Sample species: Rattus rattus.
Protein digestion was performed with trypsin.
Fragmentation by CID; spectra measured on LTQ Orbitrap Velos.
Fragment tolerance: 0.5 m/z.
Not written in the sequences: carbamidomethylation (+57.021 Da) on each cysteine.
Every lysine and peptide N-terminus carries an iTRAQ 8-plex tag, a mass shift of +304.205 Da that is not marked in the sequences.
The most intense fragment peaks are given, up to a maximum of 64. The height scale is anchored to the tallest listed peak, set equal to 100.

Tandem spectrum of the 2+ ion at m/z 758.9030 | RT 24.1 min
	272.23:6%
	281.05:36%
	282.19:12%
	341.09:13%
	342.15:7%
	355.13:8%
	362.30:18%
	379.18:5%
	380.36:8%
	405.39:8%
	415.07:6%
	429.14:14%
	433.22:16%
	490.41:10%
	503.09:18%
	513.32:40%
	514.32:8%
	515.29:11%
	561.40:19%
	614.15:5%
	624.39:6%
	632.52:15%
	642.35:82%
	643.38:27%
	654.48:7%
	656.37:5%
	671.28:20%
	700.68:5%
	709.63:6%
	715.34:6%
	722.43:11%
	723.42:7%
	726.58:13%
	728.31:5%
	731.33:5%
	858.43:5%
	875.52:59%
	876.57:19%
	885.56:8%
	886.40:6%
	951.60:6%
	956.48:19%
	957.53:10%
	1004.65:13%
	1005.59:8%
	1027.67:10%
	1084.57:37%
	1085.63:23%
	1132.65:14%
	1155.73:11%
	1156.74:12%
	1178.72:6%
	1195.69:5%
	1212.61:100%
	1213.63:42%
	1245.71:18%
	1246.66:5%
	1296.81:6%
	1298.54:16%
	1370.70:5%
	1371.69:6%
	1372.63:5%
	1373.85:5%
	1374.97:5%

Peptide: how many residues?
13 residues in total.

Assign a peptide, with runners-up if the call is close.
GAGAAQDEAGLPR
Estimated confidence: near certain

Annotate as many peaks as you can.
272.23 [y2] | 362.30 [b1] | 379.18 [y7²⁺] | 405.39 [a2] | 433.22 [b2] | 490.41 [b3] | 513.32 [y5] | 561.40 [b4] | 624.39 [y6-H2O] | 632.52 [b5] | 642.35 [y6] | 643.38 [y6 13C] | 858.43 [b7-NH3] | 875.52 [b7] | 876.57 [b7 13C] | 885.56 [y8] | 956.48 [y9] | 957.53 [y9 13C] | 1004.65 [b8] | 1005.59 [b8 13C] | 1027.67 [y10] | 1084.57 [y11] | 1085.63 [y11 13C] | 1132.65 [b10] | 1155.73 [y12] | 1245.71 [b11] | 1246.66 [b11 13C]

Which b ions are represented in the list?
b1, b2, b3, b4, b5, b7, b8, b10 and b11.